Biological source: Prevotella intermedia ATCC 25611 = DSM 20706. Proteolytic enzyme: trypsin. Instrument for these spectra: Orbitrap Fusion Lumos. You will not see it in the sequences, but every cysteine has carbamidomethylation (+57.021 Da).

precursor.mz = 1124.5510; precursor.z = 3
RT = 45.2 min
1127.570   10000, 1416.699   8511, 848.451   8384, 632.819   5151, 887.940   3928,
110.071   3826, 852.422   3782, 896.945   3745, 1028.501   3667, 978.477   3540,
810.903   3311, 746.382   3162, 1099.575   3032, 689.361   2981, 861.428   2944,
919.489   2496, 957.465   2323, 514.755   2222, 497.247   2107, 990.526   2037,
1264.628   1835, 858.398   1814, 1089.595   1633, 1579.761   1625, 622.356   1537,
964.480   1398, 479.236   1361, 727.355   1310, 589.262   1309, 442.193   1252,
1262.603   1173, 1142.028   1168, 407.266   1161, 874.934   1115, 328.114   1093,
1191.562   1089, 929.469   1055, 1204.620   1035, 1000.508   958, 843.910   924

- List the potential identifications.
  {"RQPDMVMVAVHLNETAYPDDVAAPESQFIK": "98%"}

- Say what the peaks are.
  y3 407.27
y5 622.36
y7 848.45
y8 919.49
y9 990.53
y10 1089.60
y11 1204.62
y13 1416.70
y14 1579.76
b4 497.25
b6 727.36
b7 858.40
b8 957.47
b8^2 479.24
b9 1028.50
b9^2 514.76
b10 1127.57
b11 1264.63
b11^2 632.82
b12^2 689.36
b13^2 746.38
b14^2 810.90
b15^2 861.43
b16^2 896.95
b17^2 978.48
b20^2 1142.03
b21^2 1191.56
b23^2 1262.60
b15-H2O^2 852.42
b16-H2O^2 887.94
a8 929.47
a9 1000.51
a10 1099.58
internal PDD 328.11
internal PESQ 442.19
internal PESQF 589.26
immonium H 110.07

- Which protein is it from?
  Hemin-binding protein (CUC04_06160, A0A2G9IGV6), residues 351 to 380 (shared; other genes: 1).

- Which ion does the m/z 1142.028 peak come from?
  m/z 1142.028 corresponds to b20^2, i.e. the first 20 residues (RQPDMVMVAVHLNETAYPDD), charge 2+.

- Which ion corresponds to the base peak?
  m/z 1127.570 is labelled b10, which refers to the first 10 residues (RQPDMVMVAV), charge 1+.